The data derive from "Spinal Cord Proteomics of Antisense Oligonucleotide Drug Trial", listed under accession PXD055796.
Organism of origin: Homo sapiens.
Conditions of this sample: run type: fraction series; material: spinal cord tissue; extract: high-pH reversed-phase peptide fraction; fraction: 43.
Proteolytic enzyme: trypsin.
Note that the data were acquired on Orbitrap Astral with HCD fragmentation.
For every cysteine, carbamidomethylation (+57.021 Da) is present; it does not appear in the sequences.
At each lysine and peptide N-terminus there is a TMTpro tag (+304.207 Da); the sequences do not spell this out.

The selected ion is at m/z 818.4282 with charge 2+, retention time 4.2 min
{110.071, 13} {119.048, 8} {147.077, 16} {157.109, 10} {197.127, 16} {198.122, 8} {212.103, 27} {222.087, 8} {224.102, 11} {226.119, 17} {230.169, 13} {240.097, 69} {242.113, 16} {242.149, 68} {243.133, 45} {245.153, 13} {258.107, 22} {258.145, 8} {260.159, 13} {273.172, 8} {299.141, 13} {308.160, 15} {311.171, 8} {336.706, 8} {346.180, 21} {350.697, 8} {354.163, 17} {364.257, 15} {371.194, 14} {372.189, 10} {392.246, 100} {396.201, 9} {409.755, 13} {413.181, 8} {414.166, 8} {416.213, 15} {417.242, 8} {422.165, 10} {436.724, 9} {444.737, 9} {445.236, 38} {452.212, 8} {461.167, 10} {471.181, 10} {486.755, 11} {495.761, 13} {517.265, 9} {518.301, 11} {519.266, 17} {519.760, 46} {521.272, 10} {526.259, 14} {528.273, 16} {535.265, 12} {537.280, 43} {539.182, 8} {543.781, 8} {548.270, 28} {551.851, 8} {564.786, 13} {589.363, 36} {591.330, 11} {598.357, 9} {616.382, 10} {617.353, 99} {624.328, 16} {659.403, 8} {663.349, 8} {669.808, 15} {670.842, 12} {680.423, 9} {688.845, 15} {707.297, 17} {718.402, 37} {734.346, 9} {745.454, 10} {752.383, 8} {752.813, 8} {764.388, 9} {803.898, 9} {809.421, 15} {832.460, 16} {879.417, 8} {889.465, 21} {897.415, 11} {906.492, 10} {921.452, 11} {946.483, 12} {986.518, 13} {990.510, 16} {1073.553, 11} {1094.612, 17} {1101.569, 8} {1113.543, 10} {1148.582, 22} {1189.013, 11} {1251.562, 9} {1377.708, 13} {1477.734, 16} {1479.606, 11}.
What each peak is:
  392.246 b1
  617.353 b3
  242.149 y2-18
  243.133 y2-17
  718.402 b4
  589.363 a3
  1148.582 b9
  889.465 b6
  990.510 b7
  809.421 p-18(2+)
  371.194 y3-18
  260.159 y2
  1073.553 b8-18
  258.145 TGV internal
Shortlist:
- SPQTNGTTGVEQI (prob. 99%)
Modifications: only the fixed ones; Chemical formula: C62[13C]7H115N17[15N]2O26; Calculated monoisotopic mass: 1634.8436 Da; Share of listed intensity explained: 30%; Bonds covered: 7 of 12; Measured neutral mass: 1634.842 Da; Termini: one end was not made by the enzyme; Stretches of unproven order: P2-Q3, N5-G6, T8-G9, V10-E11, Q12-I13